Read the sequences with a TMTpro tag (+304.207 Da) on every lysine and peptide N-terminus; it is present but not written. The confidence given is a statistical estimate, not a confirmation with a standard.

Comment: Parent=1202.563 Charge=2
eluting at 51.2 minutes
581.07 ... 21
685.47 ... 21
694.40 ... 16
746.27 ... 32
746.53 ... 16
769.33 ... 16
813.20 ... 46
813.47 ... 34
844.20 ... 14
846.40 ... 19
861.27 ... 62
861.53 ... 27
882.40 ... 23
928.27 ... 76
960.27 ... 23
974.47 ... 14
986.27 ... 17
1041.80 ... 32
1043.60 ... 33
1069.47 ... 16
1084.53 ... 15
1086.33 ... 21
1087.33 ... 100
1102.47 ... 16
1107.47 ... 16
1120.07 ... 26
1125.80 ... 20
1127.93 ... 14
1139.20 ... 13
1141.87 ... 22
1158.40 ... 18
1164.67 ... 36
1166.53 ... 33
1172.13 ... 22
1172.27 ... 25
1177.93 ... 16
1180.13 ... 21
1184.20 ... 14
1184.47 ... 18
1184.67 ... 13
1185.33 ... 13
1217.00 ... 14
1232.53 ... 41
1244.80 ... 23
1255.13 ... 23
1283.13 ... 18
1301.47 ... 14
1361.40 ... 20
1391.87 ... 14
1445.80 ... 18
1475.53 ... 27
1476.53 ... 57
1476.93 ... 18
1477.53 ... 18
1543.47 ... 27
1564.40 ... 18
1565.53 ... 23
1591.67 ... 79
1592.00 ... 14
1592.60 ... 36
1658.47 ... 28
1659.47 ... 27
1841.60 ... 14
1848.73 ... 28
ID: GIRDDIEEEDDQEAYFR (confidence 99%)
Chemical formula: C96[13C]7H155N25[15N]2O39 | Share of listed intensity explained: 40% | Bonds covered: 11 of 16 | From protein: ATP-dependent RNA helicase DDX42 (DDX42, Q86XP3) | Residues: 146-162 | Protein's organism: Homo sapiens
Fragment assignments: 746.27 -> b4, 813.20 -> y6, 844.20 -> b5-NH3, 861.27 -> b5, 928.27 -> y7, 960.27 -> b14^2, 974.47 -> b6, 1041.80 -> b15^2, 1086.33 -> b7-NH3, 1172.27 -> y9, 1232.53 -> b8, 1301.47 -> y10, 1361.40 -> b9, 1476.53 -> b10, 1543.47 -> y12, 1591.67 -> b11, 1658.47 -> y13, 1659.47 -> y13 M+1, 1848.73 -> b13

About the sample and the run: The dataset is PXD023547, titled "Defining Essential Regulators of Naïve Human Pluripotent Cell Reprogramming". Species: Homo sapiens. The sample: material: pluripotent stem cell chromatin; extract: anti-PCGF3+5 chromatin immunoprecipitation (RIME). Proteins were proteolysed with trypsin. Mass spectrometer Orbitrap Fusion Lumos, fragmentation CID. Fragment masses are of low resolution, good to about 0.5 m/z.